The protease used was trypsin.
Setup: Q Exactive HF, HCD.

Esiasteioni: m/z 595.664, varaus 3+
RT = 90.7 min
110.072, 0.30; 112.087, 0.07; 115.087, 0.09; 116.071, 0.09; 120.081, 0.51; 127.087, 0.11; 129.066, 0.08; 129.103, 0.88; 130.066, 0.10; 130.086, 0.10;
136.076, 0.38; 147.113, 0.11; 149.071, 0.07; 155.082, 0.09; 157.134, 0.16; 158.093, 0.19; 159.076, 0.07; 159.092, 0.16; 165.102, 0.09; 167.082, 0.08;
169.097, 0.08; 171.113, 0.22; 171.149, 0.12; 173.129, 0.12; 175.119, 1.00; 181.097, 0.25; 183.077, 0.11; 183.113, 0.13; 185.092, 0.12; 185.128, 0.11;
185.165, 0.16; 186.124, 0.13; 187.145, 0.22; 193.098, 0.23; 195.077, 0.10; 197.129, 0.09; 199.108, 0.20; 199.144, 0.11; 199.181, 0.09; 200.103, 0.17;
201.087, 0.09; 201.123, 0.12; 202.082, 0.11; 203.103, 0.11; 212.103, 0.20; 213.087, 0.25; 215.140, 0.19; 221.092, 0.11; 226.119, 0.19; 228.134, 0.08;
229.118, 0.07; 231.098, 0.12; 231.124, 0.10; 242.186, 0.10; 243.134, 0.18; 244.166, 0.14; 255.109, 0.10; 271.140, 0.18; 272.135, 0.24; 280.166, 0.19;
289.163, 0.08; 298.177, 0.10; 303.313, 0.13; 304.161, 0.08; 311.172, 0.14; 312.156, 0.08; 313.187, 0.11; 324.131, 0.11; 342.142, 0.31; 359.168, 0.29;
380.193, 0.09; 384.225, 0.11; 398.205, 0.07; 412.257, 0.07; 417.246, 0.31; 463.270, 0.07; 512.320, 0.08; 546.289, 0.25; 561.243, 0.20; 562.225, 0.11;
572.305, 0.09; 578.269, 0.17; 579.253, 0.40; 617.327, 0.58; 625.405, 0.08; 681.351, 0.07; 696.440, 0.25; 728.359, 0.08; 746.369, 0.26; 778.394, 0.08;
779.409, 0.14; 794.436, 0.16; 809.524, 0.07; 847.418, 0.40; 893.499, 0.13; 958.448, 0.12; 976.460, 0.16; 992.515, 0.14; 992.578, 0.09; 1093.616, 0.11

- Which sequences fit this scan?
  LKAQALAIETEAELER
Probability: 0.99
Also possible: -

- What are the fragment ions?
  175.119 -> y1 +R; 304.161 -> y2 +E; 417.246 -> y3 +L; 546.289 -> y4 +E; 617.327 -> y5 +A; 746.369 -> y6 +E; 847.418 -> y7 +T; 976.460 -> y8 +E; 242.186 -> b2 +LK; 512.320 -> b5 +AQA; 625.405 -> b6 +L; 696.440 -> b7 +A; 809.524 -> b8 +I; 158.093 -> y1-NH3; 728.359 -> y6-H2O; 958.448 -> y8-H2O; 271.140 -> AQA internal; 313.187 -> QAL internal; 384.225 -> AQAL internal; 112.087 -> imm(R-NH3)

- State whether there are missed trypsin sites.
  1, after K2.

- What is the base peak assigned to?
  The ion at m/z 175.119 is y1, corresponding to the last residue (R), charge 1+.

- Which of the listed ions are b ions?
  b2, b5, b6, b7 and b8.